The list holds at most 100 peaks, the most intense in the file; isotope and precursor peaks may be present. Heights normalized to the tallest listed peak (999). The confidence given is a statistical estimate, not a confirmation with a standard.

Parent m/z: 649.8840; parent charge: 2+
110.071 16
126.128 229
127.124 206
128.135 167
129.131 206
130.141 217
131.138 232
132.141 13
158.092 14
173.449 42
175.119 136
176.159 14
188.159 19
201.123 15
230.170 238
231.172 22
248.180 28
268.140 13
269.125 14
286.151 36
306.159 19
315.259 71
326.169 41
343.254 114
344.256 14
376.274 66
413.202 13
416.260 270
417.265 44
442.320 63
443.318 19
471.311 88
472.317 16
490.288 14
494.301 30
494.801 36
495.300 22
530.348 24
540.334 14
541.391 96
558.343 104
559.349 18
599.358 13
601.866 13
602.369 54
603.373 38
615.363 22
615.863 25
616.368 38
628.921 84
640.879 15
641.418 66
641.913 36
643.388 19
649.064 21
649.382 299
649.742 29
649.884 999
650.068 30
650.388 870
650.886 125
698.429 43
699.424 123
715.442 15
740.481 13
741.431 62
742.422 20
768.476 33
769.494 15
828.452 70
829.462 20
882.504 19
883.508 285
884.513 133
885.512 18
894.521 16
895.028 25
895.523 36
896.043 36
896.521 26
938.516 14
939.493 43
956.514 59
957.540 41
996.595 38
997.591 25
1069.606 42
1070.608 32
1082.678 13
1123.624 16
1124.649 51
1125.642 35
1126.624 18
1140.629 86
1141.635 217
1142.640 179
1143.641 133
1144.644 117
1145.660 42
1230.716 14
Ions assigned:
m/z 175.119: y1
m/z 416.260: y3
m/z 741.431: y6
m/z 828.452: y7
m/z 956.514: y8
m/z 343.254: b1
m/z 471.311: b2
m/z 558.343: b3
m/z 768.476: b5
m/z 883.508: b6
m/z 996.595: b7
m/z 1124.649: b8
m/z 158.092: y1-NH3
m/z 286.151: y2-NH3
m/z 938.516: y8-H2O
m/z 939.493: y8-NH3
m/z 540.334: b3-H2O
m/z 315.259: a1
m/z 530.348: a3
m/z 740.481: a5
m/z 640.879: parent-H2O++
m/z 649.884: parent++
m/z 326.169: internal PID
m/z 413.202: internal SPID
m/z 230.170: intact tag
m/z 126.128: reporter
m/z 127.124: reporter
m/z 128.135: reporter
m/z 129.131: reporter
m/z 130.141: reporter
m/z 131.138: reporter
m/z 132.141: reporter 13C
m/z 231.172: intact tag 13C
m/z 344.256: b1 13C
m/z 417.265: y3 13C
m/z 472.317: b2 13C
m/z 559.349: b3 13C
m/z 650.388: parent++ 13C
m/z 650.886: parent++ 13C2
m/z 829.462: y7 13C
m/z 884.513: b6 13C
m/z 885.512: b6 13C2
m/z 997.591: b7 13C
Peptide matches: {"[TMT6plex]-LQSPIDIQR": "very strong, 99%"}
Calculated mass: 1297.7557 Da
Precursor mass error: -1.7 ppm
Matched intensity: 67%
Bond coverage: 7 of 8
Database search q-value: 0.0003

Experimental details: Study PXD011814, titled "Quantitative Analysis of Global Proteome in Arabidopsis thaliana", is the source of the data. The analysed material came from Arabidopsis thaliana. Recorded for this sample: material: seedling. Proteolysis was carried out with trypsin. Mass spectrometer Q Exactive, fragmentation HCD.